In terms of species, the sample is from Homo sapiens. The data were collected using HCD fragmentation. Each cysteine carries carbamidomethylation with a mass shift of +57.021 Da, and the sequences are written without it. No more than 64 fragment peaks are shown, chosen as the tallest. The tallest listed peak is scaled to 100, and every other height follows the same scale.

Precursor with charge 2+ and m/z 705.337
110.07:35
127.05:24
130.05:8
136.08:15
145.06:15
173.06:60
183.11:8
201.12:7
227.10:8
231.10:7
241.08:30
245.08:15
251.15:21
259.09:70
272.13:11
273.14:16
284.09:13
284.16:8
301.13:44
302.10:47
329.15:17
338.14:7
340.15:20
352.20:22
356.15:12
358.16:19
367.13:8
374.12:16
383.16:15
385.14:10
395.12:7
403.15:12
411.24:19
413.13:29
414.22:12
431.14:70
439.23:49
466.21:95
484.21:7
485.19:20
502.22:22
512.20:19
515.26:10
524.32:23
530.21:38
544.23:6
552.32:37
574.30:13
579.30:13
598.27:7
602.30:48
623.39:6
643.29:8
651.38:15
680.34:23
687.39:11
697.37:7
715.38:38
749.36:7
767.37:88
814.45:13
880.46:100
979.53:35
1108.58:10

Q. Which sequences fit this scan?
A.
1. GDEEVISTLHYF (confidence 0.99)

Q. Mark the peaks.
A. 880.46: y7, 466.21: y3, 767.37: y6, 431.14: b4, 259.09: int. EE, 173.06: b2, 439.23: int. STLH, 302.10: b3, 301.13: int. HY, 530.21: b5, 979.53: y8, 110.07: imm. H, 241.08: int. EE-H2O, 413.13: b4-H2O, 680.34: y5, 352.20: int. TLH, 502.22: a5, 251.15: int. LH, 340.15: int. EEV-H2O, 512.20: b5-H2O, 358.16: int. EEV, 329.15: y2, 273.14: int. HY-CO, 374.12: int. DEE, 145.06: a2, 245.08: int. DE, 136.08: imm. Y, 579.30: y4, 284.09: b3-H2O, 403.15: a4, 414.22: int. LHY, 1108.58: y9, 515.26: int. TLHY, 643.29: b6, 183.11: int. IS-H2O, 201.12: int. IS, 231.10: int. EE-CO, 749.36: y6-H2O

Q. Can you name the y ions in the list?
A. y2, y3, y4, y5, y6, y7, y8 and y9.

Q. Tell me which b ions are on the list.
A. b2, b3, b4, b5 and b6.